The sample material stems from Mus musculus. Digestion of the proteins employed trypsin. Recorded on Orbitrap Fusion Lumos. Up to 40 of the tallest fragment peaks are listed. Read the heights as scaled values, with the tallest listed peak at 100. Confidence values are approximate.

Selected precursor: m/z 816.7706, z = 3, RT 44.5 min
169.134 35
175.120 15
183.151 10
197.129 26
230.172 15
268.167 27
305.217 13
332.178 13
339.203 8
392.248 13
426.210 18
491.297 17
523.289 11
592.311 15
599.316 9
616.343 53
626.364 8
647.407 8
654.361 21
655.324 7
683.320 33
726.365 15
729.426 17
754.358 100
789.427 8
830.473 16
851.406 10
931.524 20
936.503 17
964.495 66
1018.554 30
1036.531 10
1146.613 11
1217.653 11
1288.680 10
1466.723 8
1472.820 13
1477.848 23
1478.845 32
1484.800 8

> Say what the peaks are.
y1 +R at 175.120; y6 at 616.343; y7 +L at 729.426; y8 +T at 830.473; y9 +T at 931.524; y10 +S at 1018.554; y11 +Q at 1146.613; y12 +A at 1217.653; y13 +A at 1288.680; y15 +PV at 1484.800; b1 +[TMTpro]-S at 392.248; b2 +M at 523.289; b3 +C[Carbamidomethyl] at 683.320; b4 +A at 754.358; b5 +P at 851.406; b6 +L at 964.495; y6-NH3 at 599.316; a3 at 655.324; a4 at 726.365; a6 at 936.503; int. PV-CO at 169.134; int. PV at 197.129; int. PVA at 268.167; int. PVAA at 339.203; tag ion at 305.217

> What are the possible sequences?
[TMTpro]-SMC[Carbamidomethyl]APLPVAAQSTTLPSLSGR (0.99)

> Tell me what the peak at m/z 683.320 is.
The annotation at m/z 683.320 is b3, which stands for the first 3 residues (SMC), charge 1+.

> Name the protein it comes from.
Leucine-rich repeat-containing protein 7 (Lrrc7, Q80TE7), residues 539 to 559.

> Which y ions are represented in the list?
y1, y6, y7, y8, y9, y10, y11, y12, y13 and y15.